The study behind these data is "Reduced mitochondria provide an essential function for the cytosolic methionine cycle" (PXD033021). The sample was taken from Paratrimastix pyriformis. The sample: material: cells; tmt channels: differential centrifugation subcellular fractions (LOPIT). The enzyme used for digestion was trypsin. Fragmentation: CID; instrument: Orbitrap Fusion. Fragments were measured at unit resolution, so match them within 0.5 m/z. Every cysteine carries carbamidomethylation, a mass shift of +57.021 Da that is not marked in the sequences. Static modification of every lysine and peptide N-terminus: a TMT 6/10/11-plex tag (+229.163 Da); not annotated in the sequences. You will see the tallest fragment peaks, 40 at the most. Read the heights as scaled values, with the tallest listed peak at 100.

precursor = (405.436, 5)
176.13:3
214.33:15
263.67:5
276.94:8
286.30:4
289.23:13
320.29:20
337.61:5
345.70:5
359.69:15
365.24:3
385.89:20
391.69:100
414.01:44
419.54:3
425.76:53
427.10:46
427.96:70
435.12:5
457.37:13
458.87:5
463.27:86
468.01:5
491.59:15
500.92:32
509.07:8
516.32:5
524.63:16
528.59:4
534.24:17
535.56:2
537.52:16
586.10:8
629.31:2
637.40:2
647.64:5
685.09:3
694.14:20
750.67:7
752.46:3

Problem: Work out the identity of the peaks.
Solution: y_5 637.40 | y_6 +D 752.46 | y_8 2+ +TY 509.07 | y_9 2+ +G 537.52 | y_10 2+ +P 586.10 | b_3 2+ +EKH 427.10 | b_8 2+ 694.14 | b_8 3+ 463.27 | b_9 2+ +I 750.67 | b_9 3+ 500.92

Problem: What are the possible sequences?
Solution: EKHPGTYDIVHIR
Certainty: high

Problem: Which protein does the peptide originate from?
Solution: 40S ribosomal protein S4 (PAPYR_1724, A0ABQ8UVP0), residues 199 to 211.

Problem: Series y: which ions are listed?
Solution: y5, y6, y8, y9 and y10.